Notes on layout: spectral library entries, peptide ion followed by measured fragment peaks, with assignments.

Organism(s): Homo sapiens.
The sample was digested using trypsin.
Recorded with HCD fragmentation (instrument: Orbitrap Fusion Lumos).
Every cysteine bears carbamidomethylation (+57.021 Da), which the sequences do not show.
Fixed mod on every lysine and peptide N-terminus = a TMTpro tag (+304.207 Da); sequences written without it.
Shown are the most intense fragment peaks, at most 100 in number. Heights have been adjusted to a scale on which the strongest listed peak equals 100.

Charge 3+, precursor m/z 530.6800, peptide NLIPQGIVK
(110.072 m/z, 3) (115.087 m/z, 9) (120.081 m/z, 2) (143.118 m/z, 4) (178.406 m/z, 17)
(178.413 m/z, 3) (183.149 m/z, 2) [int(IP-CO)] (185.165 m/z, 1) (186.087 m/z, 2) [int(QG)] (198.124 m/z, 8) [int(PQ-CO)]
(211.144 m/z, 2) [int(IP)] (226.119 m/z, 28) [int(PQ)] (230.170 m/z, 5) (232.177 m/z, 1) (233.180 m/z, 2)
(265.130 m/z, 1) (266.114 m/z, 2) (275.698 m/z, 2) [y2^2] (281.161 m/z, 1) (283.140 m/z, 40) [int(PQG)]
(299.172 m/z, 3) [int(QGI)] (305.215 m/z, 5) [whole tag] (323.225 m/z, 1) (351.203 m/z, 3) (368.230 m/z, 14)
(379.198 m/z, 1) (388.289 m/z, 2) (391.262 m/z, 1) [a1] (396.224 m/z, 9) [int(IPQG)] (415.775 m/z, 4)
(418.255 m/z, 1) (418.299 m/z, 6) (419.258 m/z, 40) [b1] (429.772 m/z, 2) (451.321 m/z, 54) [y1]
(455.788 m/z, 1) (461.305 m/z, 1) (464.283 m/z, 1) (464.793 m/z, 4) [y6-NH3^2] (467.298 m/z, 1)
(470.775 m/z, 2) (473.307 m/z, 9) [y6^2] (495.293 m/z, 2) [int(PQGIV)] (504.347 m/z, 19) [a2] (513.799 m/z, 1)
(527.797 m/z, 11) (532.342 m/z, 100) [b2] (550.389 m/z, 67) [y2] (568.667 m/z, 1) (570.341 m/z, 5)
(570.843 m/z, 6) (584.339 m/z, 15) (584.840 m/z, 16) (617.431 m/z, 14) [a3] (632.866 m/z, 3)
(633.367 m/z, 4) (644.423 m/z, 2) (645.426 m/z, 89) [b3] (663.473 m/z, 6) [y3] (675.911 m/z, 1)
(689.408 m/z, 2) (689.909 m/z, 6) (720.495 m/z, 34) [y4] (729.435 m/z, 2) (797.964 m/z, 1)
(831.527 m/z, 5) [y5-NH3] (848.553 m/z, 4) [y5] (870.537 m/z, 2) [b5] (871.540 m/z, 2) [b5 iso1] (910.568 m/z, 2)
(927.559 m/z, 7) [b6] (945.605 m/z, 11) [y6]
Certainty: 99%